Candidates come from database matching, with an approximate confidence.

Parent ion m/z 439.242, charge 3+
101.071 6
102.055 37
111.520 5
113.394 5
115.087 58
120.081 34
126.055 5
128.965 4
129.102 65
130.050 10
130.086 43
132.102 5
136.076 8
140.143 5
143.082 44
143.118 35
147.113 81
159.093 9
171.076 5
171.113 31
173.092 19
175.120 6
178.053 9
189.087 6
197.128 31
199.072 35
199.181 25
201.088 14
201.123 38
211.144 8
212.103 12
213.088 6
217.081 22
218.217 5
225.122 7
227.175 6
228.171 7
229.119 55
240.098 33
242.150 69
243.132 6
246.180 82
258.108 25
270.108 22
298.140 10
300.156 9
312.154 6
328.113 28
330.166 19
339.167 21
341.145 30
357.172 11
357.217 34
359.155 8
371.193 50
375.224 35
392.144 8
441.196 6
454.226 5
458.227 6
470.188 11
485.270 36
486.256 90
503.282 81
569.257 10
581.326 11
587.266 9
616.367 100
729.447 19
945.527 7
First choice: AAVESELLQEVK
Confidence in the match: 0.99
PTMs: none | Measured neutral mass: 1314.704 Da
Annotation:
101.071  immonium Q
102.055  immonium E
115.087  a2
129.102  y1-H2O
130.086  y1-NH3
143.082  b2
143.118  int(AV-CO)
147.113  y1
171.113  int(AV)
189.087  int(ES-CO)
199.072  int(ES-H2O)
199.181  int(LL-CO)
201.123  int(VE-CO)
217.081  int(ES)
225.122  int(EL-H2O)
227.175  int(LL)
228.171  y2-H2O
229.119  int(VE)
240.098  int(QE-H2O)
242.150  b3
243.132  int(EL)
246.180  y2
258.108  int(QE)
300.156  int(AVE)
312.154  int(SEL-H2O)
330.166  int(SEL)
357.217  y3-H2O
371.193  b4
375.224  y3
458.227  b5
485.270  y4-H2O
486.256  y4-NH3
503.282  y4
569.257  b6-H2O
587.266  b6
616.367  y5
729.447  y6
945.527  y8

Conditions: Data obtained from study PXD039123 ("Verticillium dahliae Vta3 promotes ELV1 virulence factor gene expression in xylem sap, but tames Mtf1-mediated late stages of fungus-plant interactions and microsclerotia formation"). Taxonomy: Verticillium dahliae JR2. Experimental condition: strain: JR2; material: mycelium; medium: potato dextrose medium; time: 5 days growth; extract: GFP-Trap pull-down eluate. Digestion enzyme: trypsin. Data were collected on Q Exactive HF. Fragments with a clear isotope pattern were recalculated as singly charged ions.